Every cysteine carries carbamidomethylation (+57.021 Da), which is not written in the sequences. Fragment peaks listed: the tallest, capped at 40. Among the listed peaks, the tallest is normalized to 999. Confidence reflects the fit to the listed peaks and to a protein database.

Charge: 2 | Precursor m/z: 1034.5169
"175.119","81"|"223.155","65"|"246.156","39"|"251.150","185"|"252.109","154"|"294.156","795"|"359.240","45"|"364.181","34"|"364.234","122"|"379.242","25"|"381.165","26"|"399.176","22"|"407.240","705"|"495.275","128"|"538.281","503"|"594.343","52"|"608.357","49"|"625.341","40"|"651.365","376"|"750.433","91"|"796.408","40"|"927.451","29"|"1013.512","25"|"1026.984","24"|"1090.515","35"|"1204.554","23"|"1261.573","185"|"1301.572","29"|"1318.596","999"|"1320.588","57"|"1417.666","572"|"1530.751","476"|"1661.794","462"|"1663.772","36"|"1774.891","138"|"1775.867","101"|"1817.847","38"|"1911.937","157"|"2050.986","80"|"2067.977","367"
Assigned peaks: y_1 at 175.119 | y_2 at 246.156 | y_3 at 359.240 | y_5 at 625.341 | y_7 at 796.408 | y_8 at 927.451 | y_9 at 1090.515 | y_10 at 1204.554 | y_11 at 1261.573 | y_12 at 1318.596 | y_13 at 1417.666 | y_14 at 1530.751 | y_15 at 1661.794 | y_17 at 1911.937 | b_2 at 294.156 | b_3 at 407.240 | b_4 at 538.281 | b_5 at 651.365 | b_6 at 750.433 | y_12-NH3 at 1301.572 | a_3 at 379.242 | internal HL-CO at 223.155 | internal HL at 251.150 | internal NH at 252.109 | internal HLML at 495.275
ID: [Carbamyl]-IHLMLVGGNYMGNHELAR, fairly confident
PTMs: carbamylation on the N-terminus
Protein: Uncharacterized protein (NVIE_014250, A0A060HK41)
Protein positions: 51-68
Precursor neutral mass: 2067.019 Da
Stretches of unproven order: G12-N13, H14-E15

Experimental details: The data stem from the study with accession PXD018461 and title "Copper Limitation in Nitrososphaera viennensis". The sample analysed here came from Nitrososphaera viennensis EN76. Conditions of this sample: strain: EN76; material: cells; treatment: copper limitation (TETA chelator); time: 13 days; extract: TRIzol protein extract. Peptides were produced with trypsin as the protease. Acquisition instrument: Q Exactive Plus. The software merged each recognised isotope cluster into one peak at charge 1.